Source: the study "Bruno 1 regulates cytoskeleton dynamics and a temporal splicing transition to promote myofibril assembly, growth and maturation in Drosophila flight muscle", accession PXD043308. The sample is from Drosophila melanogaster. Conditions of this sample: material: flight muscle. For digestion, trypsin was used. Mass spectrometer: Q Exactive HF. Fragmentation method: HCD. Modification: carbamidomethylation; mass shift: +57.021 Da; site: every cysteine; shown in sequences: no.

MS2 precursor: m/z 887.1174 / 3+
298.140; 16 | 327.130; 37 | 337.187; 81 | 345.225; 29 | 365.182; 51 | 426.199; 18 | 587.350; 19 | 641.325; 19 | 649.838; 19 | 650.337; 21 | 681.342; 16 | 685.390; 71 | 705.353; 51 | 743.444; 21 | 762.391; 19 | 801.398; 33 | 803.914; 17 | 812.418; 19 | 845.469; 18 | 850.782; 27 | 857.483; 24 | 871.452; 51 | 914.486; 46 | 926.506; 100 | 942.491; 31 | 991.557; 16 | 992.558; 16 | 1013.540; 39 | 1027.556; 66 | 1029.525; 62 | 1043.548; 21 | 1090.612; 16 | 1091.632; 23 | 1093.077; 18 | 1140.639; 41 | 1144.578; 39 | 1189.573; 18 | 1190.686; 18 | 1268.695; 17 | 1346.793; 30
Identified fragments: y6 at 685.390; y8 at 871.452; y9 at 942.491; y10 at 1029.525; b10 at 1189.573; int(EPA) at 298.140; int(DNP) at 327.130; int(VDNP) at 426.199
First choice: VVDNPIYLCDLGASLSAGEPAELQK [probable]
PTMs: only the fixed ones
Elemental formula: C116H187N29O40S
Monoisotopic mass: 2658.3211 Da
Intensity explained: 24%
Species: Drosophila melanogaster
Observed mass: 2658.330 Da